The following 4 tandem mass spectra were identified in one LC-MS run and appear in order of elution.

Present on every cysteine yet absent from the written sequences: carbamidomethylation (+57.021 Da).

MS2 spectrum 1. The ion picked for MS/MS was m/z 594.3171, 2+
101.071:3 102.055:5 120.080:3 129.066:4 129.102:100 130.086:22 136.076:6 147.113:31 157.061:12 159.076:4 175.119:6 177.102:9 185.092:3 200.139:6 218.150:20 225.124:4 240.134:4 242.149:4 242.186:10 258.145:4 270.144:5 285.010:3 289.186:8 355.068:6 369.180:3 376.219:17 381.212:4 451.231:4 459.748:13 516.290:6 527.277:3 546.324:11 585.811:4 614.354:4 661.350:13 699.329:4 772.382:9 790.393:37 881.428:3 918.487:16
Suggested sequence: (ac)-NLKEDGISAAK, 99%
Matched peaks: {"imm(E)": 102.06, "a1": 129.07, "y1-H2O": 129.10, "y1-NH3": 130.09, "y1": 147.11, "b1": 157.06, "internal SA": 159.08, "y2-H2O": 200.14, "y2": 218.15, "internal KE-H2O": 240.13, "a2": 242.15, "internal LK": 242.19, "internal KE": 258.15, "b2": 270.14, "y3": 289.19, "y4": 376.22, "b3-NH3": 381.21, "y9-NH3++": 451.23, "y9++": 459.75, "y10++": 516.29, "b4": 527.28, "y6": 546.32, "y7": 661.35, "b6": 699.33, "y8-H2O": 772.38, "y8": 790.39, "b8-H2O": 881.43, "y9": 918.49}

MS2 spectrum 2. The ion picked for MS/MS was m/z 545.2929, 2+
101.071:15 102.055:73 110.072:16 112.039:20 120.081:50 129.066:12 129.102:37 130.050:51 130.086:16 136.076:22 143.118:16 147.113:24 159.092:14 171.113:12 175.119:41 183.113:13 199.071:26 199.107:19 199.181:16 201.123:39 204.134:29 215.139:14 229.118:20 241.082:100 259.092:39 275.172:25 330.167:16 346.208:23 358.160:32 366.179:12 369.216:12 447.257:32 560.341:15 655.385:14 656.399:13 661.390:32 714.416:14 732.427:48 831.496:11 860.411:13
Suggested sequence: (ac)-SEVATLTAAGK, 99%
Matched peaks: {"internal AG-CO": 101.07, "a1": 102.06, "internal AG": 129.07, "y1-H2O": 129.10, "b1": 130.05, "y1-NH3": 130.09, "internal VA-CO": 143.12, "y1": 147.11, "internal VA": 171.11, "internal EV-CO": 201.12, "y2": 204.13, "internal TL": 215.14, "internal EV": 229.12, "b2-H2O": 241.08, "b2": 259.09, "y3": 275.17, "a3": 330.17, "y4": 346.21, "b3": 358.16, "y5": 447.26, "y6": 560.34, "y7": 661.39, "y8-H2O": 714.42, "y8": 732.43, "y9": 831.50}

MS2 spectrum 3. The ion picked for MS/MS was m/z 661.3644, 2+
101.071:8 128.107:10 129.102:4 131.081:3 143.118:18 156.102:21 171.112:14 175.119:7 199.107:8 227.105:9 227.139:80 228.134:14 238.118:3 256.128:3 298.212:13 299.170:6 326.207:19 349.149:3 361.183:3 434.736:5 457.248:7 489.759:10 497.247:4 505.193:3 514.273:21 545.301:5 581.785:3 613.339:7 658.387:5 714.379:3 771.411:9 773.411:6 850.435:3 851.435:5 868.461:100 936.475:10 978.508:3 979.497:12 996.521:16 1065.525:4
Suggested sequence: (ac)-IAVQPGTVGPQGR, 99%
Matched peaks: {"imm(Q)": 101.07, "a1": 128.11, "internal AV-CO": 143.12, "b1": 156.10, "internal AV": 171.11, "y1": 175.12, "b2": 227.14, "internal VQ": 228.13, "internal PGT-H2O": 238.12, "internal PGT": 256.13, "a3": 298.21, "internal AVQ": 299.17, "b3": 326.21, "y9++": 434.74, "y4": 457.25, "y10-H2O++": 489.76, "y5-NH3": 497.25, "y5": 514.27, "y6": 613.34, "y8": 771.41, "y9-NH3": 851.44, "y9": 868.46, "y10-H2O": 978.51, "y10-NH3": 979.50, "y10": 996.52}

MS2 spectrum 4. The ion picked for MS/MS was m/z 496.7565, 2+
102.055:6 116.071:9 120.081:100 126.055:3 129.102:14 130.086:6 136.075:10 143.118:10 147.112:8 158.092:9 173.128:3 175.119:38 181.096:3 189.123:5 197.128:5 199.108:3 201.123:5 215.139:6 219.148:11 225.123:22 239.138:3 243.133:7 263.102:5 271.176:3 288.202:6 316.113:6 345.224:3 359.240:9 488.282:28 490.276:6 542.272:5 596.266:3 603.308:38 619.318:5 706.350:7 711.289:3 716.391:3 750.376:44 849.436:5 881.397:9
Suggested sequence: (ac)-TVFDEAIR, 99%
Matched peaks: {"imm(E)": 102.06, "a1": 116.07, "imm(F)": 120.08, "y1-NH3": 158.09, "y1": 175.12, "a2": 215.14, "b2-H2O": 225.12, "b2": 243.13, "internal FD": 263.10, "y2-NH3": 271.18, "y2": 288.20, "internal DEA": 316.11, "y3": 359.24, "y4": 488.28, "y5": 603.31, "y6": 750.38}

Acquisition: The sample analysed here came from Homo sapiens. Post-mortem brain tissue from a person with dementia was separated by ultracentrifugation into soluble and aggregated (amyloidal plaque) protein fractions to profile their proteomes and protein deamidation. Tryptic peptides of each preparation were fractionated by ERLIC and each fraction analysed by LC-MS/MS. Conditions of this sample: run type: fraction series; material: post-mortem brain tissue; clinical group: dementia; fraction: ERLIC fraction 07. Digestion: trypsin. Ions fragmented via HCD.